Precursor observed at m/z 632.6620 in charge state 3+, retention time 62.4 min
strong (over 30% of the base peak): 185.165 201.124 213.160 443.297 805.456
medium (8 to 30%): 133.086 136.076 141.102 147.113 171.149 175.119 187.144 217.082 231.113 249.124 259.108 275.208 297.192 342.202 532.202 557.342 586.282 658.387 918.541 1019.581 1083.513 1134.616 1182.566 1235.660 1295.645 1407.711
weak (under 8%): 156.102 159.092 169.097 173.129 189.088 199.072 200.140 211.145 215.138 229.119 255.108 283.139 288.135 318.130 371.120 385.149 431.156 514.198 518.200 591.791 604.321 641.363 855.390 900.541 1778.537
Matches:
1. LVEFGDTDTLFTNPAKK - 0.99
Mods: none; Intensity explained: 74%; Backbone bonds with an ion: 13 of 16; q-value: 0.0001; Observed mass: 1894.964 Da
Ions assigned: internal PA-CO 141.102, y1 147.113, internal PA 169.097, a2 185.165, internal TL-CO 187.144, internal DT-CO 189.088, internal DT-H2O 199.072, internal AK 200.140, internal VE-CO 201.124, b2 213.160, internal TL 215.138, internal DT 217.082, internal VE 229.119, internal FT-H2O 231.113, internal FT 249.124, y2 275.208, internal NPA 283.139, internal PAK 297.192, internal TDT 318.130, b3 342.202, y4 443.297, y5 557.342, y6-NH3 641.363, y6 658.387, y7 805.456, y8 918.541, y9 1019.581, y10 1134.616, y11 1235.660, y13 1407.711

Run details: The proteins underwent trypsin digestion. Instrument = Q Exactive; fragmentation = HCD.